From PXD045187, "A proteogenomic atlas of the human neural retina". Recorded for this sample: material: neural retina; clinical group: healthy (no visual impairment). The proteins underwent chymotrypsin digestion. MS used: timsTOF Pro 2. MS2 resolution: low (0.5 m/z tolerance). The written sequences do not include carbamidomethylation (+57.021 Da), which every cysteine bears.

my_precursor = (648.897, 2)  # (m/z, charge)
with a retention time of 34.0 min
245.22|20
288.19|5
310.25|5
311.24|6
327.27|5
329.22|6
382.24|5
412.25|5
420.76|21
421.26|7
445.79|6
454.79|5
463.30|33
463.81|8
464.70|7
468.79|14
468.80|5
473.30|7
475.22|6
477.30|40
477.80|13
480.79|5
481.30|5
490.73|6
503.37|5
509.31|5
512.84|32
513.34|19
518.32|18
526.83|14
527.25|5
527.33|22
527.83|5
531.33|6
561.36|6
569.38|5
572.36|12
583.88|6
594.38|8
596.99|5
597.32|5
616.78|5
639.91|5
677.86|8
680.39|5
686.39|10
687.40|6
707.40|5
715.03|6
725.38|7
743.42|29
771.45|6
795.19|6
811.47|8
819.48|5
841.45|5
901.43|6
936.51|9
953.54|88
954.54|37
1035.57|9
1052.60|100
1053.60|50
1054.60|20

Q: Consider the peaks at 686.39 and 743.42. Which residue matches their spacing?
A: The match is glycine (G): gap 57.03, residue mass 57.02.

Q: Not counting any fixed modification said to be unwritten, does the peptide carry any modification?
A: None to report.

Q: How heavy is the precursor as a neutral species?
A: 1295.779 Da; that is (m/z − 1.00728) times 2.

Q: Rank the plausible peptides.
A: KTVSGVNGPLVIL
Posterior probability: 0.99
Other contenders: none

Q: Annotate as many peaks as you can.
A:
ion	m/z
b11	1052.60
b10	953.54
b11 isotope	1053.60
b10++	477.30
b10 isotope	954.54
b8	743.42
b9++	420.76
y2	245.22
b11++	526.83
b6	572.36
b7	686.39
b11-NH3	1035.57
b10-NH3	936.51
b5	473.30
b3	329.22
b3-H2O	311.24
prec-H2O++	639.91
y3-NH3	327.27

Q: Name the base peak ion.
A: You are looking at b11 at m/z 1052.60, which corresponds to the first 11 residues (KTVSGVNGPLV), charge 1+.

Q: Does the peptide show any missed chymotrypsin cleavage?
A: Count: 1. Location: after L10.

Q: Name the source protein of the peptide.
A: V-type proton ATPase subunit B, brain isoform (ATP6V1B2, P21281), residues 48 to 60.

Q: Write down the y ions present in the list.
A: y2.